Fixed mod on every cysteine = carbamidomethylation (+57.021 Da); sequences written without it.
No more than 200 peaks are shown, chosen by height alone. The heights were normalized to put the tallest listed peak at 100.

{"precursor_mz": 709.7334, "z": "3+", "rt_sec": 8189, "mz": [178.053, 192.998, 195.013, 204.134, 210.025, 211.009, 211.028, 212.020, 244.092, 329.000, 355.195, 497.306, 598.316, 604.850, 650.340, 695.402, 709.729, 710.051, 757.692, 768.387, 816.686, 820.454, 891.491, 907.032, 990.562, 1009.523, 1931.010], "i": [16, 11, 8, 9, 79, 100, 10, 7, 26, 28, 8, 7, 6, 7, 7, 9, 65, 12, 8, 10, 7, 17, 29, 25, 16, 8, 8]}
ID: AGDAPEKVLQKVAAVFAEVGK [0.90]
Molecular formula: C96H159N25O29
Calculated monoisotopic mass: 2126.1736 Da
Precursor error: +2.3 ppm
Intensity explained: 41%
Bonds covered: 8 of 20
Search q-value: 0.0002
Observed mass: 2126.178 Da
Identified fragments:
* 709.729 = prec^3+
* 891.491 = y9
* 244.092 = b3
* 907.032 = y17^2+
* 820.454 = y8
* 990.562 = y10
* 768.387 = b8
* 204.134 = y2
* 695.402 = internal PEKVLQ
* 1009.523 = b10
* 355.195 = internal PEK

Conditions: The study's record names Leishmania tarentolae and Trypanosoma cruzi cruzi. The proteins had been digested by trypsin. These spectra were measured on Q Exactive.